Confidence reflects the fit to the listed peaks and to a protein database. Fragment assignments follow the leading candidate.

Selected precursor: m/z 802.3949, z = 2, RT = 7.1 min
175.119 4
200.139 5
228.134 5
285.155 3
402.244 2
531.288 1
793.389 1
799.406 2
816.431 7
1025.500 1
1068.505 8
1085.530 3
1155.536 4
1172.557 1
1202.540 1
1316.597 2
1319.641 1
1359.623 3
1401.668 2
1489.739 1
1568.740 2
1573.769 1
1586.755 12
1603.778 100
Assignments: 175.12 y1, 200.14 a2, 228.13 b2, 285.16 b3, 402.24 y3, 531.29 y4, 793.39 parent-H2O^2+, 799.41 y6-NH3, 816.43 y6, 1068.51 y9-NH3, 1085.53 y9, 1155.54 y10-NH3, 1172.56 y10, 1202.54 b11, 1319.64 y11, 1359.62 y12-NH3, 1489.74 y13, 1603.78 parent
Call: NLGFSPGDREENIR, probability 0.99
Chemical formula: C67H106N22O24 | Precursor error: +0.1 ppm | Intensity explained: 88% | Bonds covered: 9 of 13 | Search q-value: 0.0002

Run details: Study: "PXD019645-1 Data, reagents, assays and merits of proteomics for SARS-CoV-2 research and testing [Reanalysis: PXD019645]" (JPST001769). The proteins were cleaved with trypsin. The instrument was Orbitrap Fusion Lumos.